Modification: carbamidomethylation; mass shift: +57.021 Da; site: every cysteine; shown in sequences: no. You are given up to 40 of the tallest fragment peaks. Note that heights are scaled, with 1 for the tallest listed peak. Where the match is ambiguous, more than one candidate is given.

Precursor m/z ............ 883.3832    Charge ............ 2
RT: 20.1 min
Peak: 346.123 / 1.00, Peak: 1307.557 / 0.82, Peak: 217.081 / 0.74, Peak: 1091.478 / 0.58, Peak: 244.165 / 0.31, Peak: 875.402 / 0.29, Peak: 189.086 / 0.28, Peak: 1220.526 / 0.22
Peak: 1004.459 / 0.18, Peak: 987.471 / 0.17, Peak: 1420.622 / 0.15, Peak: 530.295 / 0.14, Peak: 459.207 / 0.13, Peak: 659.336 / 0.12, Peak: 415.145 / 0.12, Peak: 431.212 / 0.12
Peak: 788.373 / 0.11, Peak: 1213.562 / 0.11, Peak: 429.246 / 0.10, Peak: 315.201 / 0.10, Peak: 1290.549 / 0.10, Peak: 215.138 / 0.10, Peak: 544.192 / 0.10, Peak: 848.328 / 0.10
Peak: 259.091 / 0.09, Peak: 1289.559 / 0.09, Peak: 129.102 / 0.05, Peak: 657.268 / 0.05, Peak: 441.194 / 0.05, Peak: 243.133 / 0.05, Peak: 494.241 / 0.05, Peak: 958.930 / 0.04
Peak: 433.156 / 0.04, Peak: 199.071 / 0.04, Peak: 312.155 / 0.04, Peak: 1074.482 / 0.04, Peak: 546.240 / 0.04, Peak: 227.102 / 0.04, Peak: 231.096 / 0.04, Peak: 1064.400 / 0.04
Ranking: {"SEEISESESEETNAPK": 0.99}
Elemental formula: C70H112N18O35; Theoretical neutral mass: 1764.7537 Da; Bond coverage: 13 of 15; From protein: Atrophin-1 (ATN1, P54259); Location: 73-88
Peak annotations:
y2 +PK 244.165
y3 +A 315.201
y4 +N 429.246
y5 +T 530.295
y6 +E 659.336
y7 +E 788.373
y8 +S 875.402
y9 +E 1004.459
y10 +S 1091.478
y11 +E 1220.526
y12 +S 1307.557
y13 +I 1420.622
b2 +SE 217.081
b3 +E 346.123
b4 +I 459.207
b5 +S 546.240
y1-H2O 129.102
y12-H2O 1289.559
y12-NH3 1290.549
b2-H2O 199.071
b4-H2O 441.194
b6-H2O 657.268
a2 189.086
a4 431.212
internal EI-CO 215.138
internal ET 231.096
internal EI 243.133
internal EE 259.091
internal SESE 433.156

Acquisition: The sample originates from Homo sapiens. Recorded for this sample: strain: K562; treatment: none (nuclear proteome); extract: nuclear extract, FASP digest; method: label-free, SAX fractionation; fraction: SAX pH 3. Proteins were subjected to digestion with trypsin. Fragmentation was carried out by HCD.